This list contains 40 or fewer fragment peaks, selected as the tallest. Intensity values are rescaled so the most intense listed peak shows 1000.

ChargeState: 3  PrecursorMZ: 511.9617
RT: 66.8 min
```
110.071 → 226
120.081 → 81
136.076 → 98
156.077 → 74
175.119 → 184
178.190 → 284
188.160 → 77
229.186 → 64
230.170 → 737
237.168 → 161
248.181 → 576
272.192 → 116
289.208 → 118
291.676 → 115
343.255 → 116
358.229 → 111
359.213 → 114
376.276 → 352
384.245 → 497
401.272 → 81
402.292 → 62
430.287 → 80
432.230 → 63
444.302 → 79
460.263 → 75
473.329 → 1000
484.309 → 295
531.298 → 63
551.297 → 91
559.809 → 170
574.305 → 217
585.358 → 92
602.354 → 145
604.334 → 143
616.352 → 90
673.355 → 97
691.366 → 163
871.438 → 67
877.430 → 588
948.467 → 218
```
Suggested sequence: [TMT6plex]-ITC[Carbamidomethyl]SGEALPK[TMT6plex] (very strong)
Molecular formula: C61[13C]8H118N14[15N]2O20S | Precursor mass error: -0.4 ppm | Explained intensity: 46% | Bond coverage: 8 of 9 | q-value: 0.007 | Protein match: Immunoglobulin lambda variable 3-16 (IGLV3-16, A0A075B6K0) | Protein positions: 39-48 | Protein's organism: Homo sapiens | Precursor neutral mass: 1532.863 Da
Assigned peaks:
- 473.33: y2
- 230.17: intact tag
- 877.43: b6
- 376.28: y1
- 948.47: b7
- 691.37: b4
- 237.17: y2++
- 604.33: b3
- 343.26: b1
- 673.36: b4-H2O
- 444.30: b2

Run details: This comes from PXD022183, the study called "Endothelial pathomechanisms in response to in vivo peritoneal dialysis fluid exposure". The material is from Homo sapiens. Digestion was done with trypsin. Peptides were fragmented with HCD and the spectra were recorded on Q Exactive.